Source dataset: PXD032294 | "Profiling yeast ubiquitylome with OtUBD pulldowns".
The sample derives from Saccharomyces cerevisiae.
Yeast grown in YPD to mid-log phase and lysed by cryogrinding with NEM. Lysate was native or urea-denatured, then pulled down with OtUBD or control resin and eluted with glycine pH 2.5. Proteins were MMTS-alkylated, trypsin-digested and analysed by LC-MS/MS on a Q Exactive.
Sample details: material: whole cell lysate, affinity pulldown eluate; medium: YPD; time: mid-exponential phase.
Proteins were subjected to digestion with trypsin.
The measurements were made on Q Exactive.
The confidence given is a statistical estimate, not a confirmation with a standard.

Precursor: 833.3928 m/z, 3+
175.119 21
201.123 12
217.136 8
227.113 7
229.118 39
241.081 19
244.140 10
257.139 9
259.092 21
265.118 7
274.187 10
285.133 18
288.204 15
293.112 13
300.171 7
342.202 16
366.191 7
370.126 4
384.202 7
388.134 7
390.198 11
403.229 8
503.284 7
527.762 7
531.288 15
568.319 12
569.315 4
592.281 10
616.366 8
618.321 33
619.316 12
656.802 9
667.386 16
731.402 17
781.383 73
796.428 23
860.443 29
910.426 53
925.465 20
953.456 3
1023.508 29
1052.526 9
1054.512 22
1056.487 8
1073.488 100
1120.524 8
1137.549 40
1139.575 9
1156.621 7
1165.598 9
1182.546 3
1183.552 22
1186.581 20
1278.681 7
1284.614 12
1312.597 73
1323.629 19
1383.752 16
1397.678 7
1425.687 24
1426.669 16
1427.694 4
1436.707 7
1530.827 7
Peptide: SRPLNVEEEEEIYEYSNELR (very strong, 99%)
PTMs: none
Calculated mass: 2497.1609 Da
Error: -1.7 ppm
Matched intensity: 60%
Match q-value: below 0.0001
Source protein: Iron transporter FTH1 (FTH1, P38310)
Position in protein: 91-110
Observed mass: 2497.157 Da
Residues whose order the peaks leave open: S1-R2, P3-N5, N17-E18
Annotated peaks: y1 = 175.119, b2-NH3 = 227.113, int(EE-H2O) = 241.081, b2 = 244.140, y4-H2O²⁺ = 257.139, int(EE) = 259.092, int(YE-CO) = 265.118, y2 = 288.204, int(YE) = 293.112, int(EEE-H2O) = 370.126, int(EEE) = 388.134, b9²⁺ = 527.762, y4 = 531.288, b5 = 568.319, b10²⁺ = 592.281, y5 = 618.321, b11²⁺ = 656.802, b6 = 667.386, y6 = 781.383, b7 = 796.428, y7 = 910.426, b8 = 925.465, b9 = 1054.512, y8 = 1073.488, b10 = 1183.552, y9 = 1186.581, b11 = 1312.597, b12 = 1425.687
Looks chimeric with: VELWNYETQVEVR (2+, m/z 832.91): b2 = 229.118, y2 = 274.187, b3 = 342.202, y3 = 403.229, y6 = 731.402, y7 = 860.443, y8 = 1023.508, y9 = 1137.549, y10 = 1323.629, y11 = 1436.707